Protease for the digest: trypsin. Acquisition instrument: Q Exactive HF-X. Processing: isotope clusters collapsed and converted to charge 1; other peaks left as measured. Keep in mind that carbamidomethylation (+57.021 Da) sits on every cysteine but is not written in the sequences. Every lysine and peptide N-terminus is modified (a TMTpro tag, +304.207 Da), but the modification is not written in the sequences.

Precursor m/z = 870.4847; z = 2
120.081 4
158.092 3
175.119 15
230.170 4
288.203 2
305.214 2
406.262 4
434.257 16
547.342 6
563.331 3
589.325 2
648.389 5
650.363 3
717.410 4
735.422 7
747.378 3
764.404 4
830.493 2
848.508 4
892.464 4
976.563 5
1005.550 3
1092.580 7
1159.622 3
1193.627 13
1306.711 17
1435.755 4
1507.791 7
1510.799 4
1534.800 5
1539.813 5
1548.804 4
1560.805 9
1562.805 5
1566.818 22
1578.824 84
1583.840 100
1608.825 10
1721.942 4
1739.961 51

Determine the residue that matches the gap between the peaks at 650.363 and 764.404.
Difference 114.041, in line with asparagine (N) (residue mass 114.043).

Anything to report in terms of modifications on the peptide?
No, none.

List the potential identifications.
EITSLQNSFQLR, probability 0.99

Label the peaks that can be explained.
175.119 -> y1 +R; 288.203 -> y2 +L; 563.331 -> y4 +FQ; 650.363 -> y5 +S; 764.404 -> y6 +N; 892.464 -> y7 +Q; 1005.550 -> y8 +L; 1092.580 -> y9 +S; 1193.627 -> y10 +T; 1306.711 -> y11 +I; 434.257 -> b1 +E; 547.342 -> b2 +I; 648.389 -> b3 +T; 735.422 -> b4 +S; 848.508 -> b5 +L; 976.563 -> b6 +Q; 158.092 -> y1-NH3; 747.378 -> y6-NH3; 717.410 -> b4-H2O; 830.493 -> b5-H2O; 1159.622 -> b8-H2O; 406.262 -> a1; 1739.961 -> precursor; 120.081 -> imm F; 305.214 -> whole tag